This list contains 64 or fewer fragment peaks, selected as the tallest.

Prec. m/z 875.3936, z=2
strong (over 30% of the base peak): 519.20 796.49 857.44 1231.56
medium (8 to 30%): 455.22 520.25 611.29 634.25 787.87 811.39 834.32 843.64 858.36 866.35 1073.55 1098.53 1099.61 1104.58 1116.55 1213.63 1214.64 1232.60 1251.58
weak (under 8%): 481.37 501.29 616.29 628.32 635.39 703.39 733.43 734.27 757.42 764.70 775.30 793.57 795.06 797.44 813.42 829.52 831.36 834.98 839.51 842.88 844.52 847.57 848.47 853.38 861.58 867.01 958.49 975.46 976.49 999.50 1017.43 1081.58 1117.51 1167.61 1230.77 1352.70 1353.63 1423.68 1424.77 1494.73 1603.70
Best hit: GTPAATM(+15.99)ENQVDPQM(+15.99)K
Certainty: almost certain, 99%
Modifications: oxidation on M7 and oxidation on M15 | Theoretical neutral mass: 1748.7709 Da | Matched intensity: 65% | From protein: Threonylcarbamoyladenosine tRNA methylthiotransferase MtaB (CD630_24480, Q182D3) | Protein positions: 337-352 | Taxon: Clostridioides difficile | Precursor neutral mass: 1748.773 Da | Order not fixed by the main ion series: G1-T2, P13-M15
Peak annotations:
796.49,y14(2+)
519.20,y4
1231.56,b12
634.25,y5
1232.60,b12 M+1
1098.53,b11-H2O
1116.55,b11
1213.63,b12-H2O
1099.61,b11-H2O M+1
520.25,y4 M+1
866.35,prec-H2O(2+)
1251.58,y10
1104.58,y9
1214.64,b12-H2O M+1
733.43,y6
1352.70,y11
757.42,b8-H2O
999.50,b10-H2O
1423.68,y12
975.46,y8
635.39,y5 M+1
861.58,y7
1353.63,y11 M+1
1117.51,b11 M+1
481.37,b6-H2O
1017.43,b10
775.30,b8
1603.70,b15
1424.77,y12 M+1
976.49,y8 M+1
616.29,y5-H2O
1494.73,y13
734.27,y6 M+1
628.32,b7-H2O
958.49,y8-NH3
501.29,y4-H2O

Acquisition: Sample origin: Clostridioides difficile 630. Recorded for this sample: strain: 630Δerm; material: cells; extract: cytosolic protein fraction; medium: brain heart infusion (BHI) complex medium; time: late exponential phase; internal standard: 15N-labelled cells grown on 15N-CDCM. Protease: trypsin. Fragmentation: CID; instrument: LTQ Orbitrap Velos. Fragment tolerance: 0.5 m/z.